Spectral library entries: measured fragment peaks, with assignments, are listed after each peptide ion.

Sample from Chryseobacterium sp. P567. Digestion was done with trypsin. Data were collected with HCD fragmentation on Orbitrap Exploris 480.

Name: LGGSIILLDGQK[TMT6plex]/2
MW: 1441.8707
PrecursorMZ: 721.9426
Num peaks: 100
110.071 8
112.850 2
119.049 3
120.081 6
136.076 36
145.061 2 GS internal
154.159 2
155.118 2
166.061 3
171.113 8 b2
173.128 3 SI-CO internal
173.149 2
175.119 2
183.112 2 SI-H2O internal
183.149 6
184.072 2
199.180 16 II-CO internal
201.123 4 SI internal
202.077 9
207.124 2
211.144 5
227.175 19 II internal
228.134 9 b3
229.119 2 LD internal
230.170 28 intact tag
235.119 9
239.175 4
240.134 6 GSI-H2O internal
252.134 3
258.145 4 GSI internal
267.242 2
269.161 10
270.145 5
287.171 13 a4
295.238 4
296.197 13 SII-H2O internal
297.155 50 b4-H2O
300.119 4
313.244 2
314.207 4 SII internal
315.166 40 b4
324.229 2
340.259 6 IIL internal
341.218 3
353.218 6
355.234 3
365.218 10
371.229 3 GSII internal
376.276 40 y1
382.245 17
383.228 16
396.699 2
400.255 32 a5
409.281 6
410.240 35 b5-H2O
427.293 2 SIIL internal
428.250 30 b5
450.208 2
466.302 4
468.317 3
475.254 5
475.343 3
478.302 7
487.307 2 y2-NH3
495.328 7
496.312 11
504.334 11 y2
513.339 14 a6
518.297 3
522.365 2
523.323 18 b6-H2O
541.334 15 b6
544.329 4 y3-NH3
546.291 10
560.352 2
561.355 100 y3
608.412 2
609.397 3
626.423 4 a7
636.407 5 b7-H2O
654.419 4 b7
658.372 4 y4-H2O
659.357 3 y4-NH3
676.382 86 y4
691.400 2
709.352 5
771.458 3 y5-H2O
772.440 2 y5-NH3
789.466 81 y5
792.390 3
799.450 2
810.397 3
884.541 4 y6-H2O
885.527 2 y6-NH3
902.549 86 y6
911.451 2
939.443 8
1015.633 45 y7
1128.717 4 y8
1300.606 5
Probability correct: 99%

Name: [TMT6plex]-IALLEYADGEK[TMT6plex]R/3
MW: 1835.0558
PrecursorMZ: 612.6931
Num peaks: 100
110.071 17
112.087 3 imm(R-NH3)
120.080 8
136.076 43 imm(Y)
157.133 5 AL-CO internal
158.130 2
159.076 2 AD-CO internal
159.092 6
159.133 2
166.061 3
175.119 18 y1
175.156 4
176.159 5
183.076 3
185.128 6 AL internal
187.072 3 AD internal
188.159 5
200.103 4
202.078 35
207.124 2
213.087 3
215.139 2 LE-CO internal
227.102 5
230.114 3
230.170 58 intact tag
235.119 4
240.098 2
243.134 3 LE internal
248.181 18
265.118 4
266.692 39 y2++
298.213 3 ALL internal
315.259 15 a1
343.254 20 b1
350.204 4
355.195 2
359.724 100 y4++
376.276 9
398.729 7
399.721 2
408.724 3 y5-NH3++
414.292 18 b2
417.239 3 y5++
446.245 4
447.312 10
450.256 3
489.286 3
515.351 4 y2-NH3
517.282 9
527.375 28 b3
532.377 5 y2
534.288 17 y7++
544.329 2 GEK[TMT6plex] internal
560.318 5
561.311 6
562.342 13
585.322 3
598.810 3 y8++
607.023 5 p-NH3+++
618.329 4
640.459 22 b4
646.324 26
655.351 6 y9++
658.407 2
687.907 2
699.398 4
701.415 7 y4-NH3
711.893 6 y10++
718.441 12 y4
741.510 4 a5
747.412 24 y11++
759.405 6
769.501 37 b5
773.432 2
796.448 6
803.951 7
804.455 9
807.803 4
816.443 7 y5-NH3
820.471 3
830.449 2
830.962 5
831.461 11
833.467 5 y5
839.471 24
839.971 67
887.478 5 y6-NH3
904.498 5 y6
910.443 3
932.562 8 b6
1003.599 3 b7
1050.536 2 y7-NH3
1067.564 7 y7
1118.629 21 b8
1196.612 6 y8
1304.694 3 b10
1309.694 5 y9
1336.692 4
1519.812 3
1521.815 7
Probability correct: 99%

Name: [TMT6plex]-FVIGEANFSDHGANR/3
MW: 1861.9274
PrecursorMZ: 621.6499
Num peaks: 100
110.071 51 imm(H)
112.087 4 imm(R-NH3)
120.081 100 imm(F)
136.076 4
141.066 4
158.092 4 y1-NH3
159.076 4 GE-CO internal
170.045 3
175.119 19 y1
185.165 3
186.087 10 AN internal
187.071 17 GE internal
195.087 4 HG internal
202.078 15
207.113 2
212.103 3
217.097 2
225.098 4 DH-CO internal
230.170 18 intact tag
234.124 7 NF-CO internal
253.093 4 DH internal
258.108 3 GEA internal
262.118 3 NF internal
272.136 5 y2-NH3
277.643 30 y5++
289.162 5 y2
295.199 2
300.156 2 IGE internal
317.638 6
322.114 2 SDH-H2O internal
323.710 4
326.151 3 y6-H2O++
335.157 7 y6++
340.126 3 SDH internal
349.244 7 a1
360.199 8 y3
369.667 4 y7-H2O++
376.277 3
377.239 28 b1
378.673 12 y7++
380.167 2 HGAN internal
388.231 2
397.147 2 SDHG internal
397.194 2
398.178 2
400.193 5 y4-NH3
417.220 59 y4
423.751 2
443.202 4 y8-H2O++
448.312 10 a2
452.207 11 y8++
457.200 2
476.307 67 b2
483.197 2
490.319 4
492.202 6
500.717 2 y9-NH3++
509.228 4 y9++
537.254 7 y5-NH3
544.747 4 y10++
554.279 89 y5
561.397 4 a3
589.391 50 b3
603.403 3
609.971 3
615.975 10 p-NH3+++
635.953 3
646.412 60 b4
652.282 3 y6-NH3
669.306 28 y6
709.868 2
738.327 7 y7-H2O
739.316 6 y7-NH3
747.460 16 a5
756.338 59 y7
766.321 4
775.454 90 b5
818.497 4 a6
846.491 41 b6
853.394 5
863.521 3
885.398 4 y8-H2O
886.385 3 y8-NH3
903.405 22 y8
913.389 5
932.540 6 a7
960.534 38 b7
983.399 2
1000.423 5 y9-NH3
1016.452 3
1017.449 11 y9
1028.419 5
1071.464 3 y10-NH3
1088.486 7 y10
1107.600 3 b8
1257.520 3 y12-NH3
1274.546 6 y12
1292.645 3 b10-NH3
1309.661 6 b10
1387.636 2 y13
Probability correct: 99%

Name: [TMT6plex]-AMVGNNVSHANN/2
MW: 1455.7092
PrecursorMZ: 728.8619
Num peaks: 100
110.071 100 imm(H)
111.393 3
133.061 2 y1
163.098 1
179.093 3
181.109 3 HA-CO internal
186.087 3 AN internal
197.103 9 SH-CO internal
202.078 9
207.088 3 SH-H2O internal
208.072 1
209.103 12 HA internal
225.098 13 SH internal
230.077 2 y2-NH3
230.170 8 intact tag
247.104 2 y2
269.088 2
273.212 3 a1
278.125 3 SHA-H2O internal
284.087 1
294.673 1
296.135 8 SHA internal
301.115 2 y3-NH3
301.207 8 b1
305.136 2
306.119 1
318.140 2 y3
323.148 3 HAN internal
324.129 1
386.204 2
399.710 1
400.202 2
404.253 2 a2
408.716 11
410.178 4 SHAN internal
411.162 1
432.248 18 b2
435.739 1
437.190 2 y4-H2O
438.173 7 y4-NH3
444.252 1
455.200 10 y4
458.250 5
475.735 2
484.248 3
484.742 1
492.760 2
493.252 5
501.766 5
503.322 3 a3
507.194 1
525.206 5 y5-NH3
531.316 18 b3
538.780 2
539.291 1
542.232 6 y5
547.293 4
547.786 3
552.778 2
556.298 11
561.290 20 b9-H2O++
570.295 15 b9++
588.339 8 b4
591.816 3
597.304 1 b10-NH3++
605.367 1
605.814 11 b10++
640.325 3
648.839 2
654.324 2 b11-NH3++
654.817 1
662.836 7 b11++
663.328 9
671.840 2
674.384 2 a5
697.838 2
702.381 18 b5
706.349 1
711.837 2
719.406 2
719.857 1 p-H2O++
720.348 9 p-NH3++
771.400 1
788.428 8 a6
799.395 2 b6-NH3
816.422 54 b6
870.472 2
887.496 12 a7
898.462 1 b7-NH3
915.491 36 b7
926.407 1 y9
957.502 1
958.532 3
967.483 2
972.511 1
974.528 5 a8
984.512 23 b8-H2O
1002.523 54 b8
1111.586 1
1299.590 2
Probability correct: 99%

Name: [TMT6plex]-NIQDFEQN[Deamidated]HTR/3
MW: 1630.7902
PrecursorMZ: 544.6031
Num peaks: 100
110.071 37 imm(H)
120.081 76 imm(F)
120.086 3
136.076 3
147.089 3
156.077 3
159.125 3
173.150 2
175.119 16 y1
202.078 32
206.642 5
207.117 5 y3++
215.155 6
221.160 3
222.156 11
225.099 6
227.066 6
230.170 47 intact tag
235.108 7
240.098 2
242.150 3 IQ internal
244.093 3 QD internal
248.181 28
264.629 3 y4++
273.213 3
276.132 3
276.166 10 y2
277.118 3 FE internal
293.181 5
301.207 7
320.146 4 y5-NH3++
330.270 3
335.241 4
340.699 2
341.201 3
344.213 39 b1
375.662 3
376.276 25
386.261 3
395.216 4 y3-H2O
396.199 4 y3-NH3
402.256 5
403.258 9
404.234 6
413.226 50 y3
415.251 2
415.287 6
429.303 9 a2
430.250 44
431.253 100
432.905 2
433.239 2
443.282 15
447.311 3
448.243 7
457.297 34 b2
474.324 18
482.248 3
489.359 6
501.287 6
510.241 4 y4-H2O
511.228 4 y4-NH3
515.339 3
516.341 37
519.302 2
528.252 23 y4
553.339 5
585.356 17 b3
605.388 2
616.313 3
621.869 5
629.374 2
638.299 3 y5-H2O
639.286 6 y5-NH3
640.352 2
648.354 4
648.856 17
656.311 21 y5
678.411 2
680.396 2
683.356 9 b4-NH3
699.383 3
700.382 73 b4
701.376 10
701.443 5
702.440 6
713.907 3
738.914 3
753.371 3
767.339 7 y6-H2O
785.352 11 y6
819.453 3 a5
847.449 9 b5
932.423 5 y7
948.501 2 a6
950.545 3
976.488 6 b6
1047.445 4 y8
1142.583 3
1164.730 2
Probability correct: 99%